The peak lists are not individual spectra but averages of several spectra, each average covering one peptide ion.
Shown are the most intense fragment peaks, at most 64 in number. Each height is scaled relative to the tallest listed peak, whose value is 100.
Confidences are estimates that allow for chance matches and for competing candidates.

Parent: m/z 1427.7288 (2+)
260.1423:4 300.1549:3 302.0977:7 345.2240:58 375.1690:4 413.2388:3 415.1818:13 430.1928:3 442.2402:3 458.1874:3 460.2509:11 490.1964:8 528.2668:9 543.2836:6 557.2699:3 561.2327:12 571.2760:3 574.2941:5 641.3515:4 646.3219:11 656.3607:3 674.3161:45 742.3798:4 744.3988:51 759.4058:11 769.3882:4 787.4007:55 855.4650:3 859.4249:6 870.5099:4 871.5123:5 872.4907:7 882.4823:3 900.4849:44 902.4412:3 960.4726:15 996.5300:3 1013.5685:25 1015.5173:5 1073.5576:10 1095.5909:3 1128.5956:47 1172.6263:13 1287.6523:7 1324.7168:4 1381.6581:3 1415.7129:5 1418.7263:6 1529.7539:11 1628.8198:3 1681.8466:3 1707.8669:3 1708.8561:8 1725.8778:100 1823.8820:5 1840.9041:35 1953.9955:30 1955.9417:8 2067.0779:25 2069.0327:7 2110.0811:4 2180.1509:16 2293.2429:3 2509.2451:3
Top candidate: MKDDAIIILDPVN[+0.9840]QDVITDGLNN[+0.9840]GIR
Chance of being right: 99%
Calculated monoisotopic mass: 2853.4430 Da | Source protein: Aspartate-semialdehyde dehydrogenase (asd, P0A9Q9) | Location: 103-128 | Taxon: Escherichia coli | Order not fixed by the main ion series: M1-K2, P11-V12, G20-L21, G24-R26
What each peak is:
345.2240	y3
460.2509	y4
574.2941	y5
744.3988	y7
859.4249	y8
960.4726	y9
1073.5576	y10
1172.6263	y11
1287.6523	y12
1415.7129	y13
260.1423	b2
375.1690	b3
490.1964	b4
561.2327	b5
674.3161	b6
787.4007	b7
900.4849	b8
1013.5685	b9
1128.5956	b10
1324.7168	b12
442.2402	y4-H2O
557.2699	y5-NH3
1708.8561	y16-H2O
1823.8820	y17-H2O
769.3882	b7-H2O
882.4823	b8-H2O
646.3219	a6
759.4058	a7
872.4907	a8
1418.7263	precursor-H2O++
300.1549	int DAI
302.0977	int DDA
413.2388	int DAII
415.1818	int DDAI
430.1928	int KDDA
458.1874	int VN[+0.9840]QD

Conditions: Sample source (organism): Escherichia coli. Precursors were fragmented using HCD.